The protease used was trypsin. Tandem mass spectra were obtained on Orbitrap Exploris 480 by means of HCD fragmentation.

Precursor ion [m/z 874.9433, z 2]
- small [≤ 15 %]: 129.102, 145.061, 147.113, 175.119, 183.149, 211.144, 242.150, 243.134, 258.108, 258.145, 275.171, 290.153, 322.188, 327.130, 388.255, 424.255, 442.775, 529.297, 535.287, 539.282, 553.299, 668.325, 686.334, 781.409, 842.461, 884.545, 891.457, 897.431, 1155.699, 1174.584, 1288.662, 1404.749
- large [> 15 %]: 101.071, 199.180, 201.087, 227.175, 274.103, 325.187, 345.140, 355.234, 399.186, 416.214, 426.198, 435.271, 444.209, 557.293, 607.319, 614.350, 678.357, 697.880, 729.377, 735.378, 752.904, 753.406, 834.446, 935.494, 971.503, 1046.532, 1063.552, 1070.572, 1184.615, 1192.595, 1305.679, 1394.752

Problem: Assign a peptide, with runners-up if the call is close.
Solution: SGEAVLEQTVGAGDIFR
How sure: firm, 99%

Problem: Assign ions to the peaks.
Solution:
mz,ion
101.071,immonium Q
145.061,b2
175.119,y1
201.087,internal EA
243.134,internal LE
258.108,internal EQ
258.145,internal TVG
274.103,b3
322.188,y2
327.130,b4-H2O
345.140,b4
416.214,a5
426.198,b5-H2O
435.271,y3
444.209,b5
529.297,a6
539.282,b6-H2O
557.293,b6
607.319,y5
668.325,b7-H2O
678.357,y6
686.334,b7
735.378,y7
834.446,y8
897.431,b9-H2O
935.494,y9
1046.532,y10-NH3
1063.552,y10
1174.584,y11-H2O
1192.595,y11
1288.662,y12-NH3
1305.679,y12
1404.749,y13

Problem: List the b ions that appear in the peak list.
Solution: b2, b3, b4, b5, b6 and b7.

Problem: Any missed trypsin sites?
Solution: There are none.

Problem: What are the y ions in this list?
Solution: y1, y2, y3, y5, y6, y7, y8, y9, y10, y11, y12 and y13.